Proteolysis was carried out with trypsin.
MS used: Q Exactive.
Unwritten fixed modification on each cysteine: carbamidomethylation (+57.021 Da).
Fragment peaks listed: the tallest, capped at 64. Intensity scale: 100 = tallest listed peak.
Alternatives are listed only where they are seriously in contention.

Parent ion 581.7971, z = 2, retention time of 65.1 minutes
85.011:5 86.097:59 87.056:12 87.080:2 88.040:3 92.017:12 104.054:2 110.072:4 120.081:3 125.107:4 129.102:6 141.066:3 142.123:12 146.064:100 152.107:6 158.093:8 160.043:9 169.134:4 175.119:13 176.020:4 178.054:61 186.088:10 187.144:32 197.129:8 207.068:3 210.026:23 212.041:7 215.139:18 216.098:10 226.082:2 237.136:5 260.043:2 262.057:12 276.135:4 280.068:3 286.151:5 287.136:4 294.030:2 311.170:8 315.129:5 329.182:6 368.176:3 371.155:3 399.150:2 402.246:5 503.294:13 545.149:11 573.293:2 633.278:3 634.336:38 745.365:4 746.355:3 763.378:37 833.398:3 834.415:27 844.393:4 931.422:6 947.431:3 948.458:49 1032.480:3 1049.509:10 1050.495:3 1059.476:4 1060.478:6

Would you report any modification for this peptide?
Negative.

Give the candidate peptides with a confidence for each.
LTNAEMTNLR
ID confidence: almost certain, 99%

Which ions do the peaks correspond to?
86.097 = imm L/I, 87.056 = imm N, 104.054 = imm M, 158.093 = y1-NH3, 175.119 = y1, 186.088 = NA internal, 187.144 = a2, 197.129 = b2-H2O, 215.139 = b2, 216.098 = TN internal, 287.136 = TNA internal, 311.170 = b3-H2O, 315.129 = NAE internal, 329.182 = b3, 402.246 = y3, 503.294 = y4, 634.336 = y5, 745.365 = y6-H2O, 746.355 = y6-NH3, 763.378 = y6, 834.415 = y7, 948.458 = y8, 1032.480 = y9-NH3, 1049.509 = y9

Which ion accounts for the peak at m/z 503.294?
The ion observed at m/z 503.294 is y4. It represents the last 4 residues (TNLR), charge 1+.